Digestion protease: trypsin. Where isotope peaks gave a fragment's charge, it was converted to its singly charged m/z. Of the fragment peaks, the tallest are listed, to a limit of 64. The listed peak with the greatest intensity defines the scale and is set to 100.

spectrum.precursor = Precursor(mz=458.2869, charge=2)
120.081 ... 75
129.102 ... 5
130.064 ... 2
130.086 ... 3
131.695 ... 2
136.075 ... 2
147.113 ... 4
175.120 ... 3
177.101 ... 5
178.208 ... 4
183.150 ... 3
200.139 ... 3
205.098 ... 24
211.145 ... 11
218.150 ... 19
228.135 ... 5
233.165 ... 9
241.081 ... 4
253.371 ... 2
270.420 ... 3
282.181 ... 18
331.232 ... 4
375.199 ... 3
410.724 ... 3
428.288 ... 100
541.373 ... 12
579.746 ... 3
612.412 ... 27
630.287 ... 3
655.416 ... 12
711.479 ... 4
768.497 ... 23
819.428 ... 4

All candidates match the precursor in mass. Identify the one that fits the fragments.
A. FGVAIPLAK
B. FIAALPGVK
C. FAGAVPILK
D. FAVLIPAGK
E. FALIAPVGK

Selected: A, FGVAIPLAK. Matches among the b and y ions: 10 for A, 3 for B, 2 for C, 2 for D and 2 for E.

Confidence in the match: high
Assigned peaks: Imm-F (120.081); y1-18 (129.102); y1-17 (130.086); y1 (147.113); a2 (177.101); int(IP-28) (183.150); y2-18 (200.139); b2 (205.098); int(IP) (211.145); y2 (218.150); int(GVA) (228.135); int(AIP) (282.181); y3 (331.232); b4 (375.199); y4 (428.288); y5 (541.373); y6 (612.412); y7 (711.479); y8 (768.497)